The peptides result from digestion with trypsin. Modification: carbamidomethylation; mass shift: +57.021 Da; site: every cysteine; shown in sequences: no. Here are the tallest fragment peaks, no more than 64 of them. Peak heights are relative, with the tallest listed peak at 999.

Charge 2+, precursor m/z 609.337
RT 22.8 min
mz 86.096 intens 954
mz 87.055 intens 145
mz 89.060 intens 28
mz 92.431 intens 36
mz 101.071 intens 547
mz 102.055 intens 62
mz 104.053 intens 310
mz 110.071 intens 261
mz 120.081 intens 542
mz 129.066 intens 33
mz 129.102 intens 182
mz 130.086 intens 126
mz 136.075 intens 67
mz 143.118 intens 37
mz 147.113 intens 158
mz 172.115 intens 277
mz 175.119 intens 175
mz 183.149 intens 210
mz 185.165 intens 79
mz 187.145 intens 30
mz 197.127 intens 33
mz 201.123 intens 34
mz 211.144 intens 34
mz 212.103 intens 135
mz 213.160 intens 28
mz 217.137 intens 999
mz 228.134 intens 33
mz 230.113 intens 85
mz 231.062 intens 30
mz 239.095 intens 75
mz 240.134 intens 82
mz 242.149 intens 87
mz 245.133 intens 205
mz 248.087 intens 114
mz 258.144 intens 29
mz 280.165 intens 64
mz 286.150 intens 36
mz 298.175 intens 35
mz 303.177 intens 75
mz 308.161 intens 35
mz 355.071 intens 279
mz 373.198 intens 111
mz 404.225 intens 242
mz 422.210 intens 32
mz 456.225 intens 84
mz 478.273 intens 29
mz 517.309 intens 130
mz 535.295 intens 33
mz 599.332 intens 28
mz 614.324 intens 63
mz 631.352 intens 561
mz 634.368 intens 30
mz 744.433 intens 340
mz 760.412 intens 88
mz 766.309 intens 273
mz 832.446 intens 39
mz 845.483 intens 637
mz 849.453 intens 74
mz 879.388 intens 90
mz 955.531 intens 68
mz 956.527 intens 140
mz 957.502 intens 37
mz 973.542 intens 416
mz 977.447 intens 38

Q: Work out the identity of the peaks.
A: y1 +R at 175.12, y2 +Q at 303.18, y3 +T at 404.23, y4 +L at 517.31, y5 +N at 631.35, y6 +I at 744.43, y7 +T at 845.48, y8 +Q at 973.54, b2 +ML at 245.13, y2-NH3 at 286.15, y5-NH3 at 614.32, y8-H2O at 955.53, y8-H2O++ at 478.27, b4-H2O at 456.23, a2 at 217.14, internal QT-H2O at 212.10, internal IN at 228.13, internal QT at 230.11, internal LQ at 242.15, imm. L/I at 86.10, imm. N at 87.06, imm. Q at 101.07, imm. M at 104.05

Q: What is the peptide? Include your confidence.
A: MLQTINLTQR [confident]

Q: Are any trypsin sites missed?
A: The peptide contains none.

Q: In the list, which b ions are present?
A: b2.

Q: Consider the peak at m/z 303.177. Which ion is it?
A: The peak at m/z 303.177 belongs to y2, i.e. the last 2 residues (QR), charge 1+.

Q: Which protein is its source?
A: Probable ATP-binding protein YbiT (B0X41_02660, A0AB36KGP9, Helicobacter pylori), residues 1 to 10; the same sequence is also encoded elsewhere (other genes: 33).